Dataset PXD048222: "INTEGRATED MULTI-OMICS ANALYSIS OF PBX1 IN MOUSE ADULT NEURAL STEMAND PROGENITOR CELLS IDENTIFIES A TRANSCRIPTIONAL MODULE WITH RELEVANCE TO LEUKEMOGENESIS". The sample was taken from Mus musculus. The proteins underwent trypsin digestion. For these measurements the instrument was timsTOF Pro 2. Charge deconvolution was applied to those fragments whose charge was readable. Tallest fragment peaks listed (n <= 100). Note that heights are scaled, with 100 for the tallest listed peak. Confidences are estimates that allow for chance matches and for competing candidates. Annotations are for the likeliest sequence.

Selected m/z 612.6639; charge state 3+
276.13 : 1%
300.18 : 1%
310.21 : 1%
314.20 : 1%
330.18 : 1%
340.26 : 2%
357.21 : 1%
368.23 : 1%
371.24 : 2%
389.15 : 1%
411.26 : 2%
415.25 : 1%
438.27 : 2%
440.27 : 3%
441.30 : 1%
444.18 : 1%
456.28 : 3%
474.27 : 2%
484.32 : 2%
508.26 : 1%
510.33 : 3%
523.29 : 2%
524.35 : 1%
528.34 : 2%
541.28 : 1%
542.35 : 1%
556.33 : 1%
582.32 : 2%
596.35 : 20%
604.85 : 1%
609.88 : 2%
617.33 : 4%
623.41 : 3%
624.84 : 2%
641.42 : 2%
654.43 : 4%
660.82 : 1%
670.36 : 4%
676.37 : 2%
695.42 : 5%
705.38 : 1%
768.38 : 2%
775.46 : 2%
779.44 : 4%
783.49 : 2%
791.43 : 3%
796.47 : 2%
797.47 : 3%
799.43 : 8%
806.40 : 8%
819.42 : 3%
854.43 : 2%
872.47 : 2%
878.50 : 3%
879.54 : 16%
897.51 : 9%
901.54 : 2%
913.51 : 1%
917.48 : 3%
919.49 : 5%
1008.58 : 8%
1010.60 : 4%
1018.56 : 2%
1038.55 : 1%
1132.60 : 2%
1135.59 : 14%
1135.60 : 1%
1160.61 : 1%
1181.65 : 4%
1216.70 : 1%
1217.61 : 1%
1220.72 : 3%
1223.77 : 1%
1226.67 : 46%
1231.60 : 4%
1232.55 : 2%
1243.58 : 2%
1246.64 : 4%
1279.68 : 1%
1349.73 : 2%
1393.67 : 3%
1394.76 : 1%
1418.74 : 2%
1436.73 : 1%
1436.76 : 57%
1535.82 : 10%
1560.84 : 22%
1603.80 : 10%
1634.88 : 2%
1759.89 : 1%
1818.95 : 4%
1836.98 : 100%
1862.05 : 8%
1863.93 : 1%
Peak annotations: y6 (806.40), b8 (917.48), y7 (919.49), y8 (1018.56), y9 (1132.60), y10 (1279.68), b13 (1560.84)
Rank 1: M[Oxidation]KPALFNVLC[Carbamidomethyl]EIKEK (confidence 90%)
Modifications: oxidation on M1 and carbamidomethylation on C10 | Calculated mass: 1834.9685 Da | Precursor error: +0.7 ppm | Share of listed intensity explained: 9% | Backbone bonds with an ion: 6 of 14 | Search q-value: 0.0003 | Source protein: Pre-B-cell leukemia transcription factor 1 (Pbx1, P41778) | Organism: Mus musculus | Order not shown by the fragments: M1-L5, C10-K13, E14-K15